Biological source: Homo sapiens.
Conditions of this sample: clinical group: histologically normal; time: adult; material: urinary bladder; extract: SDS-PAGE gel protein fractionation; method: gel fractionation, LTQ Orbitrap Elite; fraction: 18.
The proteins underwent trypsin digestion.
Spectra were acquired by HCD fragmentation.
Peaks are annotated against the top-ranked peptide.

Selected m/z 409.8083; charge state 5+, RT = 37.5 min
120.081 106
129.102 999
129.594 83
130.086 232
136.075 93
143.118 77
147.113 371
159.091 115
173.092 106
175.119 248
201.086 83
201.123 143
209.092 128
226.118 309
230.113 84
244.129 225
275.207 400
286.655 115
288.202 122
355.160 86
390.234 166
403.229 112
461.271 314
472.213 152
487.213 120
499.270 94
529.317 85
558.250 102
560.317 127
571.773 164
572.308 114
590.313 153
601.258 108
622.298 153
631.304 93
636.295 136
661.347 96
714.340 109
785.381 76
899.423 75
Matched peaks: y1 +K (147.113), y2 +K (275.207), y3 +D (390.234), y4 +A (461.271), y5 +E (590.313), y6 +A (661.347), y11(2+) (631.304), y1-H2O (129.102), y1-NH3 (130.086), y2-NH3(2+) (129.594), y5-H2O (572.308), y5-H2O(2+) (286.655), y11-H2O(2+) (622.298), a2 (201.123), internal-DRAE (472.213), internal-DKEN (487.213)
Best candidate: LDKENAIDRAEQ(+0.98)AEADKK
Match confidence: 40%
Alternatives: LDKENALDRAEQ(+0.98)AEADKK, probability 40%; LDKEN(+0.98)AIDRAEQAEADKK, probability 5%